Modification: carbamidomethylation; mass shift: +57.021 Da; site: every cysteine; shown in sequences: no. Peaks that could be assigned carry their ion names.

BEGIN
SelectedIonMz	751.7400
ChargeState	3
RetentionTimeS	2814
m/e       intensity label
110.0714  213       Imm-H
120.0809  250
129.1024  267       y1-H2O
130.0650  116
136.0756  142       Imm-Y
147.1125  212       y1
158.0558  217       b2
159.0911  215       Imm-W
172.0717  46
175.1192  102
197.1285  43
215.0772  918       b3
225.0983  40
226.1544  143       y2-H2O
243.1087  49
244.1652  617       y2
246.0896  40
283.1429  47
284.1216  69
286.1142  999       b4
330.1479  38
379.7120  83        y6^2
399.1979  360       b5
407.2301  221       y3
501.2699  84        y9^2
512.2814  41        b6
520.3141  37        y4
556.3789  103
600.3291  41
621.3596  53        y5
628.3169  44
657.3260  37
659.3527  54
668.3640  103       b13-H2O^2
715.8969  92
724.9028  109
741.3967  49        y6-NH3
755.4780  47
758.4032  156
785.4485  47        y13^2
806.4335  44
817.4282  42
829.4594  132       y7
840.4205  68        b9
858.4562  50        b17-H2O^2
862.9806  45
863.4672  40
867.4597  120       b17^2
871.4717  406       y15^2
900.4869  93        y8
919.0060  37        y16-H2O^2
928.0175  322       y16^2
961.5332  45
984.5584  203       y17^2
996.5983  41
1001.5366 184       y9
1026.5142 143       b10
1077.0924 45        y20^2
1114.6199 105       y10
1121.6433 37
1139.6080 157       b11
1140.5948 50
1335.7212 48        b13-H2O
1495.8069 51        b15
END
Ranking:
* [+43.0058]-GGGALLGDRWILTAAHTLYPK - 50%
* [+43.0058]-GGGALLGDRWILTAAHTIYPK - 50%
The I/L forms fit the peaks equally well.
Measured neutral mass: 2252.198 Da

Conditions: The sample was taken from Homo sapiens. The sample: material: urine; clinical group: healthy; extract: protein fraction (ultrafiltration retentate, digested); fraction: fraction 6; method: LC-MS/MS, Q Exactive. The fragmentation method was HCD.